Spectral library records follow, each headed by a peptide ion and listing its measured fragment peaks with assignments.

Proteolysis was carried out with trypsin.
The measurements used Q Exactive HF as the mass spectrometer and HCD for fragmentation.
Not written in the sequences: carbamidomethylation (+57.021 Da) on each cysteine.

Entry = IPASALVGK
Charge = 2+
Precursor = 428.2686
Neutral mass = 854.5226
Peak: 110.072, Intensity: 2 | Peak: 120.081, Intensity: 8 | Peak: 129.103, Intensity: 17 "y1-H2O" | Peak: 130.086, Intensity: 8 "y1-NH3" | Peak: 131.118, Intensity: 4 | Peak: 133.061, Intensity: 10 |
Peak: 136.076, Intensity: 3 | Peak: 141.102, Intensity: 28 "internal-PA-CO" | Peak: 147.113, Intensity: 12 "y1" | Peak: 168.103, Intensity: 3 | Peak: 169.097, Intensity: 22 "internal-PA" | Peak: 182.129, Intensity: 27 |
Peak: 183.113, Intensity: 3 | Peak: 183.149, Intensity: 10 "a2" | Peak: 185.128, Intensity: 2 "internal-AL" | Peak: 186.123, Intensity: 8 "y2-H2O" | Peak: 201.124, Intensity: 3 | Peak: 204.135, Intensity: 24 "y2" |
Peak: 210.124, Intensity: 20 | Peak: 211.144, Intensity: 7 "b2" | Peak: 212.103, Intensity: 3 "internal-ASA-H2O" | Peak: 230.114, Intensity: 3 "internal-ASA" | Peak: 238.119, Intensity: 2 "internal-PAS-H2O" | Peak: 240.088, Intensity: 3 |
Peak: 256.129, Intensity: 7 "internal-PAS" | Peak: 272.160, Intensity: 7 "internal-SAL" | Peak: 289.077, Intensity: 3 | Peak: 296.082, Intensity: 3 | Peak: 297.157, Intensity: 6 | Peak: 302.632, Intensity: 6 |
Peak: 303.203, Intensity: 13 "y3" | Peak: 308.632, Intensity: 2 | Peak: 309.155, Intensity: 4 | Peak: 311.636, Intensity: 5 | Peak: 315.166, Intensity: 2 | Peak: 315.202, Intensity: 3 |
Peak: 326.642, Intensity: 10 | Peak: 327.171, Intensity: 10 | Peak: 330.115, Intensity: 3 | Peak: 338.148, Intensity: 3 | Peak: 338.628, Intensity: 4 | Peak: 343.197, Intensity: 6 "internal-ASAL" |
Peak: 346.110, Intensity: 4 | Peak: 348.654, Intensity: 3 | Peak: 352.109, Intensity: 5 | Peak: 362.160, Intensity: 3 | Peak: 362.640, Intensity: 3 | Peak: 362.721, Intensity: 7 "y8-H2O(2+)" |
Peak: 371.726, Intensity: 100 "y8(2+)" | Peak: 376.120, Intensity: 3 | Peak: 384.637, Intensity: 4 | Peak: 410.241, Intensity: 3 | Peak: 412.256, Intensity: 4 "a5" | Peak: 416.286, Intensity: 4 "y4" |
Peak: 419.255, Intensity: 4 | Peak: 419.751, Intensity: 4 "p-NH3(2+)" | Peak: 423.243, Intensity: 3 | Peak: 440.250, Intensity: 16 "b5" | Peak: 487.324, Intensity: 4 "y5" | Peak: 511.325, Intensity: 2 |
Peak: 539.319, Intensity: 7 "internal-PASALV" | Peak: 574.356, Intensity: 29 "y6" | Peak: 645.393, Intensity: 37 "y7" | Peak: 742.447, Intensity: 25 "y8"
How sure: 99%

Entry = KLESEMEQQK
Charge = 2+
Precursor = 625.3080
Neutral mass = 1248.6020
Peak: 101.072, Intensity: 10 "imm. Q" | Peak: 101.108, Intensity: 11 "a1" | Peak: 102.055, Intensity: 5 "imm. E" | Peak: 129.066, Intensity: 4 | Peak: 129.102, Intensity: 100 "y1-H2O" | Peak: 130.086, Intensity: 10 "y1-NH3" |
Peak: 133.061, Intensity: 6 | Peak: 136.076, Intensity: 15 | Peak: 147.113, Intensity: 14 "y1" | Peak: 166.053, Intensity: 3 | Peak: 167.056, Intensity: 5 | Peak: 183.077, Intensity: 4 |
Peak: 195.113, Intensity: 4 | Peak: 197.165, Intensity: 11 | Peak: 200.103, Intensity: 20 | Peak: 213.123, Intensity: 5 | Peak: 224.176, Intensity: 4 "b2-H2O" | Peak: 225.160, Intensity: 4 "b2-NH3" |
Peak: 237.123, Intensity: 7 | Peak: 239.095, Intensity: 7 | Peak: 240.134, Intensity: 5 | Peak: 242.186, Intensity: 9 "b2" | Peak: 248.160, Intensity: 8 | Peak: 257.161, Intensity: 6 "y2-H2O" |
Peak: 258.109, Intensity: 4 "internal-EQ" | Peak: 258.144, Intensity: 10 "y2-NH3" | Peak: 261.089, Intensity: 4 "internal-EM" | Peak: 265.118, Intensity: 16 | Peak: 275.171, Intensity: 6 "y2" | Peak: 293.113, Intensity: 16 |
Peak: 295.104, Intensity: 3 | Peak: 299.063, Intensity: 3 | Peak: 330.112, Intensity: 3 | Peak: 345.104, Intensity: 6 | Peak: 353.217, Intensity: 6 "b3-H2O" | Peak: 361.243, Intensity: 5 |
Peak: 363.168, Intensity: 4 | Peak: 371.230, Intensity: 4 "b3" | Peak: 378.205, Intensity: 3 | Peak: 385.218, Intensity: 4 "y3-H2O" | Peak: 386.204, Intensity: 6 "y3-NH3" | Peak: 389.148, Intensity: 3 "internal-MEQ" |
Peak: 403.230, Intensity: 6 "y3" | Peak: 532.273, Intensity: 5 "y4" | Peak: 535.761, Intensity: 3 | Peak: 571.239, Intensity: 3 | Peak: 587.308, Intensity: 4 "b5" | Peak: 607.341, Intensity: 3 |
Peak: 616.298, Intensity: 3 "p-H2O(2+)" | Peak: 616.798, Intensity: 9 "p-NH3(2+)" | Peak: 663.311, Intensity: 6 "y5" | Peak: 718.339, Intensity: 5 "b6" | Peak: 792.360, Intensity: 3 "y6" | Peak: 847.378, Intensity: 10 "b7" |
Peak: 853.371, Intensity: 4 | Peak: 879.387, Intensity: 14 "y7" | Peak: 975.441, Intensity: 7 "b8" | Peak: 990.428, Intensity: 7 "y8-H2O" | Peak: 991.404, Intensity: 4 "y8-NH3" | Peak: 1008.432, Intensity: 28 "y8" |
Peak: 1009.423, Intensity: 9 | Peak: 1070.477, Intensity: 3 | Peak: 1104.490, Intensity: 4 "y9-NH3" | Peak: 1121.512, Intensity: 18 "y9"
How sure: 99%